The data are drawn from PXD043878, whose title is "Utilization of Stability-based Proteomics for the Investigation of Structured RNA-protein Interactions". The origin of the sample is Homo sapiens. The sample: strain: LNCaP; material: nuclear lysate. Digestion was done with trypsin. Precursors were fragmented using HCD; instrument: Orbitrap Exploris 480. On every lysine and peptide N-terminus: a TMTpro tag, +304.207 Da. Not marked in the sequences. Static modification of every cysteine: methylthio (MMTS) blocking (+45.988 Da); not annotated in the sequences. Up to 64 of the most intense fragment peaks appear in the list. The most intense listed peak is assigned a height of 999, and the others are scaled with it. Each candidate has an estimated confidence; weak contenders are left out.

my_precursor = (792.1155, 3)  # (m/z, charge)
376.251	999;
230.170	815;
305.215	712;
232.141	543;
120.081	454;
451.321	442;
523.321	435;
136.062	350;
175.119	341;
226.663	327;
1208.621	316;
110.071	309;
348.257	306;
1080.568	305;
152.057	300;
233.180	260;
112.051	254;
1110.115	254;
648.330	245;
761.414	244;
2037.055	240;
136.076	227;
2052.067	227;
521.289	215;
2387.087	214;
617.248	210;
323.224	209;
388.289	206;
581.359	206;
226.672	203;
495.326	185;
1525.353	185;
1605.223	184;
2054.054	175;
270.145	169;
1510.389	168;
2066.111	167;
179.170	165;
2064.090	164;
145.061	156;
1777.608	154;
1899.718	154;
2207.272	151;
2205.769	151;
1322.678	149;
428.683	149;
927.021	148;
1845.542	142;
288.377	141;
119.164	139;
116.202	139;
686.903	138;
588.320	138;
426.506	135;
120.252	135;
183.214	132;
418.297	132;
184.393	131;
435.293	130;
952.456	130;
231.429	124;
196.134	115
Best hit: AFPNKQGYVLSSIEGR (confidence 0.99)
Monoisotopic mass: 2373.3302 Da | Explained intensity: 35% | Bonds covered: 8 of 15 | From protein: Mitotic checkpoint protein BUB3 (BUB3, O43684) | Protein positions: 187-202 | Taxon: Homo sapiens | Measured neutral mass: 2373.325 Da
Fragment assignments:
376.251	999 = b1;
230.170	815 = none;
305.215	712 = intact tag;
232.141	543 = y2;
120.081	454 = F immonium;
451.321	442 = none;
523.321	435 = b2;
136.062	350 = none;
175.119	341 = y1;
226.663	327 = none;
1208.621	316 = y11;
110.071	309 = none;
348.257	306 = a1;
1080.568	305 = y10;
152.057	300 = none;
233.180	260 = none;
112.051	254 = none;
1110.115	254 = none;
648.330	245 = y6;
761.414	244 = y7;
2037.055	240 = none;
136.076	227 = Y immonium;
2052.067	227 = none;
521.289	215 = none;
2387.087	214 = none;
617.248	210 = none;
323.224	209 = none;
388.289	206 = none;
581.359	206 = none;
226.672	203 = none;
495.326	185 = a2;
1525.353	185 = none;
1605.223	184 = none;
2054.054	175 = none;
270.145	169 = none;
1510.389	168 = none;
2066.111	167 = none;
179.170	165 = none;
2064.090	164 = none;
145.061	156 = none;
1777.608	154 = none;
1899.718	154 = none;
2207.272	151 = none;
2205.769	151 = none;
1322.678	149 = none;
428.683	149 = none;
927.021	148 = none;
1845.542	142 = none;
288.377	141 = none;
119.164	139 = none;
116.202	139 = none;
686.903	138 = none;
588.320	138 = none;
426.506	135 = none;
120.252	135 = none;
183.214	132 = none;
418.297	132 = none;
184.393	131 = none;
435.293	130 = none;
952.456	130 = none;
231.429	124 = none;
196.134	115 = none